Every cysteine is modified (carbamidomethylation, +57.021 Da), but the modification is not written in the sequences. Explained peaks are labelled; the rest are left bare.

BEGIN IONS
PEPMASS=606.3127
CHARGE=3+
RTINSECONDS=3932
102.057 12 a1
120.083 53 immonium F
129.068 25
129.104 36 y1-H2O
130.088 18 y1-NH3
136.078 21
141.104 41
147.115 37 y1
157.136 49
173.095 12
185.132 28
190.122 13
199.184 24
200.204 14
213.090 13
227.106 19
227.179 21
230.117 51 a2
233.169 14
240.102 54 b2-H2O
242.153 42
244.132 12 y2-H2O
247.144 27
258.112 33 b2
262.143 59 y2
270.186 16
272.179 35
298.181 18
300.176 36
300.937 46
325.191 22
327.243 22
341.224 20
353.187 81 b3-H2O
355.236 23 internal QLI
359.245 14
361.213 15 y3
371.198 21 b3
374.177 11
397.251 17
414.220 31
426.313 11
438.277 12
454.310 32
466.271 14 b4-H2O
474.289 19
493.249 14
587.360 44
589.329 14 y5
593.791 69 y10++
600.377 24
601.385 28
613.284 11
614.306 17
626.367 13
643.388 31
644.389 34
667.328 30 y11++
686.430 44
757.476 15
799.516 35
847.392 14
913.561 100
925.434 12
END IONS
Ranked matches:
* EQLIFPEISFDLVDK with an aluminium ion in place of three protons (+23.958 Da); the site is not settled (prob. 90%)
Protein: Large ribosomal subunit protein uL5 (rplE, A0A1D2KUG4); Taxon: Brochothrix thermosphacta

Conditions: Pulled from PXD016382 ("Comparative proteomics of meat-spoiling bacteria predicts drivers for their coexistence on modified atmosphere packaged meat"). The protein sample was treated with trypsin for digestion. Instrument: Q Exactive HF-X; fragmentation: HCD.